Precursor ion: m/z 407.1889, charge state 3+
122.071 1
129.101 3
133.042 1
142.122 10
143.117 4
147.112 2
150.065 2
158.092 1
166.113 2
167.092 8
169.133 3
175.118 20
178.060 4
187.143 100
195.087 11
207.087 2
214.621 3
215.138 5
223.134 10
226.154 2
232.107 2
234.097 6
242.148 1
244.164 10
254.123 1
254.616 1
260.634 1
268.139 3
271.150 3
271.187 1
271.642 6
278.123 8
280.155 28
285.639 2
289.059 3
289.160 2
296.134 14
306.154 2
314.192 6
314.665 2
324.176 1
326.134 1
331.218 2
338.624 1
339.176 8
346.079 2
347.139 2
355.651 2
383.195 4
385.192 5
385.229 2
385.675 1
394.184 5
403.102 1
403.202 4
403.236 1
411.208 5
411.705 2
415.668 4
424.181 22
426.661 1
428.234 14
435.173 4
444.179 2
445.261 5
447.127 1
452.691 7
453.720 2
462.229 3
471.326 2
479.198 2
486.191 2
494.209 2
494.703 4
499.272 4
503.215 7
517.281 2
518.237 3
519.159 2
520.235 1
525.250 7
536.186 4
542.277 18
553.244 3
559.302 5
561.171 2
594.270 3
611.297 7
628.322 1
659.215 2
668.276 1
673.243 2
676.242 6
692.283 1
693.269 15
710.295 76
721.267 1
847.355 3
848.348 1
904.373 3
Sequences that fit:
- TITGHC[Trioxidation]NNRR (probable, 90%)
PTMs: trioxidation on C6 | Chemical formula: C45H78N20O18S | Matched intensity: 72% | Bond coverage: 8 of 9 | Protein: Myeloperoxidase (Mpo, P11247) | Measured neutral mass: 1218.545 Da | Order taken from the database: T1-I2
Annotated peaks: y1 at 175.118, y2 at 331.218, y2^2 at 166.113, y3 at 445.261, y3^2 at 223.134, y4 at 559.302, y4^2 at 280.155, y5 at 710.295, y5^2 at 355.651, y6 at 847.355, y6^2 at 424.181, y7 at 904.373, y7^2 at 452.691, y8^2 at 503.215, b2 at 215.138, y1-17 at 158.092, y2-17 at 314.192, y3-17 at 428.234, y3-17^2 at 214.621, y4-17 at 542.277, y4-17^2 at 271.642, y5-17 at 693.269, y5-17^2 at 347.139, y6-17^2 at 415.668, y7-17^2 at 444.179, y8-18^2 at 494.209, y8-17^2 at 494.703, a2 at 187.143, int GH-28 at 167.092, int GH at 195.087, int NR at 271.150, int TGH-18 at 278.123, int HC[Trioxidation] at 289.059, int TGH at 296.134, int GHC[Trioxidation] at 346.079, int NNR at 385.192, int HC[Trioxidation]N at 403.102, int TGHC[Trioxidation] at 447.127, int C[Trioxidation]NNR at 536.186

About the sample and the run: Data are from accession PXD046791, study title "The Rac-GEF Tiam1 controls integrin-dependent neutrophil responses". Sample from Mus musculus. The sample: material: neutrophils; treatment: fMLP; bait GST-Rac1-G15A; extract: GST-Rac1-G15A pull-down, high-pH reversed-phase fractions. Protein digestion was performed with trypsin. Fragmentation was carried out by HCD, with Orbitrap Fusion Lumos as the instrument.